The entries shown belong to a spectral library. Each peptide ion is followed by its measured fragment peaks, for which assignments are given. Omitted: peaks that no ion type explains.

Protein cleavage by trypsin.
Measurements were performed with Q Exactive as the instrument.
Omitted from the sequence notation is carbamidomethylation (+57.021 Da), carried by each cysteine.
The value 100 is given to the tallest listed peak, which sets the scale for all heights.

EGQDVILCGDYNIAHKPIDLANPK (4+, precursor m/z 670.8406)
185.165 4 = internal VI-CO
187.108 6 = internal DV-CO
199.181 13 = internal IL-CO
201.124 3 = internal ID-CO
209.104 7 = internal AH
212.103 3 = internal NP
213.160 4 = internal VI
215.103 8 = internal DV
226.155 6 = y2-H2O
227.176 3 = internal IL
229.119 3 = internal ID
244.093 6 = internal QD
244.165 31 = y2
266.161 9 = internal HK
274.122 5 = internal LC
278.114 4 = internal YN
297.119 34 = b3-H2O
301.115 5 = internal GQD
315.130 3 = b3
328.188 6 = internal DVI
333.086 10 = internal CGD
337.198 4 = internal AHK
341.182 6 = y3-NH3
343.162 4 = internal QDV
358.208 10 = y3
393.141 4 = internal DYN
412.146 54 = b4-H2O
429.247 4 = y4
430.158 6 = b4
434.251 3 = y8²⁺
446.171 3 = internal LCGD
501.232 6 = a5
511.214 14 = b5-H2O
529.225 11 = b5
542.330 19 = y5
642.313 10 = b6
657.356 9 = y6
752.432 3 = y7-H2O
867.494 92 = y8
963.481 6 = y17²⁺
995.591 31 = y9
1132.646 31 = y10
1203.686 24 = y11
1430.811 8 = y13
1593.878 29 = y14
1708.907 16 = y15
1748.891 3 = y16-NH3
1765.920 85 = y16
1907.928 18 = y17-H2O
1925.955 100 = y17
2039.037 38 = y18
Reliability: near certain, 99%

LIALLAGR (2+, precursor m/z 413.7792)
86.096 83 = immonium L/I
158.092 4 = y1-NH3
175.119 13 = y1
199.181 47 = a2
215.114 2 = y2-NH3
227.175 15 = b2
232.141 1 = y2
286.151 4 = y3-NH3
298.213 8 = b3
303.178 4 = y3
416.262 16 = y4
529.347 14 = y5
583.356 1 = y6-NH3
600.383 100 = y6
713.467 8 = y7
Reliability: near certain, 99%